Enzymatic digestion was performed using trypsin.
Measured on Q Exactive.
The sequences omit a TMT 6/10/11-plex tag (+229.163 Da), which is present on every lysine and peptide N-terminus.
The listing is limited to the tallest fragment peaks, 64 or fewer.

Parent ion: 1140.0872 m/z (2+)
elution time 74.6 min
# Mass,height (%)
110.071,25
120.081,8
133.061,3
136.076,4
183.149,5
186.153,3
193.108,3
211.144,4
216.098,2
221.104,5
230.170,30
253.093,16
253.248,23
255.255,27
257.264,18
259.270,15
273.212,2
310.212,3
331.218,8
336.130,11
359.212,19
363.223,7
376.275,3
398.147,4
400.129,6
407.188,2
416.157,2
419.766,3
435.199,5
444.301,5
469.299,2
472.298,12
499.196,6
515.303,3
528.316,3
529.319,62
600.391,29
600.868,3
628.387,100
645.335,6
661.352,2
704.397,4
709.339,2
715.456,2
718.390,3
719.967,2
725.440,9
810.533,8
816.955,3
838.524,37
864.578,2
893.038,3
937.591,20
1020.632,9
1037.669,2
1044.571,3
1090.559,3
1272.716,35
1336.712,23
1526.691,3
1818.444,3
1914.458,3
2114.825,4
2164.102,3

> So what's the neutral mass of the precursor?
Mass (neutral) 2278.160 Da, computed as (m/z − 1.00728) × 2.

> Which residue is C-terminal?
N (asparagine).

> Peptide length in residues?
It has 19 residues.

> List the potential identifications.
ELGVPIVM(ox)HDYLTGGFTAN
Assignment confidence: highly likely, 85%
Other contenders: ELGVPIVMH(ox)DYLTGGFTAN (less likely, 15%)

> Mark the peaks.
m/z 133.061: y1 +N
m/z 359.212: b1 +E
m/z 472.298: b2 +L
m/z 529.319: b3 +G
m/z 628.387: b4 +V
m/z 725.440: b5 +P
m/z 838.524: b6 +I
m/z 937.591: b7 +V
m/z 1336.712: b10 +M(ox)HD
m/z 1020.632: b8-CH4SO
m/z 1272.716: b10-CH4SO
m/z 331.218: a1
m/z 444.301: a2
m/z 600.391: a4
m/z 810.533: a6
m/z 183.149: internal PI-CO
m/z 211.144: internal PI
m/z 216.098: internal TGG
m/z 253.093: internal HD
m/z 310.212: internal VPI
m/z 400.129: internal M(ox)HD
m/z 416.157: internal HDY
m/z 499.196: internal VM(ox)HD
m/z 709.339: internal PIVM(ox)HD
m/z 110.071: imm(H)
m/z 120.081: imm(F)
m/z 136.076: imm(Y)
m/z 230.170: tag ion

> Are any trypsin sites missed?
Zero missed sites.

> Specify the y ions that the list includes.
y1.

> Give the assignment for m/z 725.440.
The annotation at m/z 725.440 is b5, which stands for the first 5 residues (ELGVP), charge 1+.